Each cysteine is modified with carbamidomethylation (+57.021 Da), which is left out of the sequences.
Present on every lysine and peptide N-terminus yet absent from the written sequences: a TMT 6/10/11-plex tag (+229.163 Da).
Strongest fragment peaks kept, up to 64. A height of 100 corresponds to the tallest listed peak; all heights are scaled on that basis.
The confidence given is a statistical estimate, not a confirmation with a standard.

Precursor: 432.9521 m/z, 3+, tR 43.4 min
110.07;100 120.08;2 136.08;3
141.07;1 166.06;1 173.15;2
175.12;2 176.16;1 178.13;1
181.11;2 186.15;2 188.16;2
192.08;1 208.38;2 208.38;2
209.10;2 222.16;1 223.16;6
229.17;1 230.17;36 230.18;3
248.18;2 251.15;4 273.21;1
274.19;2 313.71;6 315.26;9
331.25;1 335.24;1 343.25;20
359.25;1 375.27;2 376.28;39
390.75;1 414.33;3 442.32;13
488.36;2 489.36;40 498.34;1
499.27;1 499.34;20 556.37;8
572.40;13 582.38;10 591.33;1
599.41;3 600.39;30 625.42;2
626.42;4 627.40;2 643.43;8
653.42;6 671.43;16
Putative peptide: LVGTAHLK
Probability: 99%
Next best: none
Modifications: only the fixed ones | Theoretical neutral mass: 1295.8331 Da | Explained intensity: 87% | Cleavages seen: 7 of 7 | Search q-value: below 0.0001 | From protein: Coiled-coil and C2 domain-containing protein 1B (CC2D1B, Q5T0F9) | Location: 794-801 | Precursor neutral mass: 1295.834 Da | Stretches of unproven order: none
Peak identities: 110.07: immonium H, 181.11: AH-CO internal, 209.10: AH internal, 223.16: HL-CO internal, 230.17: whole tag, 251.15: HL internal, 313.71: y3^2, 315.26: a1, 343.25: b1, 359.25: y1-NH3, 376.28: y1, 390.75: y5-H2O^2, 414.33: a2, 442.32: b2, 489.36: y2, 499.34: b3, 572.40: a4, 582.38: b4-H2O, 600.39: b4, 626.42: y3, 643.43: a5, 653.42: b5-H2O, 671.43: b5

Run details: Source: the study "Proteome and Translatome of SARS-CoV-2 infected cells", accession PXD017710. The sample under study is from Homo sapiens. Enzymatic digestion was performed using trypsin. Recorded with HCD fragmentation (instrument: Q Exactive HF).